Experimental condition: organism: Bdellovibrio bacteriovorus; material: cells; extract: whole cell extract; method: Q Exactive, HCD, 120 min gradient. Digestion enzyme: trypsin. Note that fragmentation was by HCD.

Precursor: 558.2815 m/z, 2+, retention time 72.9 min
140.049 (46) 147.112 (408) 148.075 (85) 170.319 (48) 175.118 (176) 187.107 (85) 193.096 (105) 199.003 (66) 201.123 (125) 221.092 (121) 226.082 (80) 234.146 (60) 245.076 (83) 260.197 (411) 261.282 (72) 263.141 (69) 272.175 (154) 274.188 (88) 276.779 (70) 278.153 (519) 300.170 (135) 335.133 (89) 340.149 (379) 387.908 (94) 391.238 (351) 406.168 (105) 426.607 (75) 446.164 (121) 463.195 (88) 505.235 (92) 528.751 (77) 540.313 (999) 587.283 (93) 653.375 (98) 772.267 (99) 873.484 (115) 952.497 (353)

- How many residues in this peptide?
  Residues: 9.

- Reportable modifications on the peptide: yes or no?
  None.

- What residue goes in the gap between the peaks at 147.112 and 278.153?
  The residue matching the gap of 131.041 is methionine (M), residue mass 131.040.

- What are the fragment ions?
  147.112 → y_1 +K
278.153 → y_2 +M
391.238 → y_3 +I
653.375 → y_5 +YV
952.497 → y_8 +GNQ
221.092 → b_2 +YG
335.133 → b_3 +N
463.195 → b_4 +Q
446.164 → b_4-NH3
193.096 → a_2

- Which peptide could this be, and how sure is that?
  - YGNQYVIMK (99%)

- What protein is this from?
  Phosphate starvation-inducible protein PhoH (B9G79_14665, A0A1Z3NB83, Bdellovibrio bacteriovorus), residues 196 to 204.

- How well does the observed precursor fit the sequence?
  Since the calculated m/z is 558.2813, the error works out to +0.3 ppm.

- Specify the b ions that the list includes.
  b2, b3 and b4.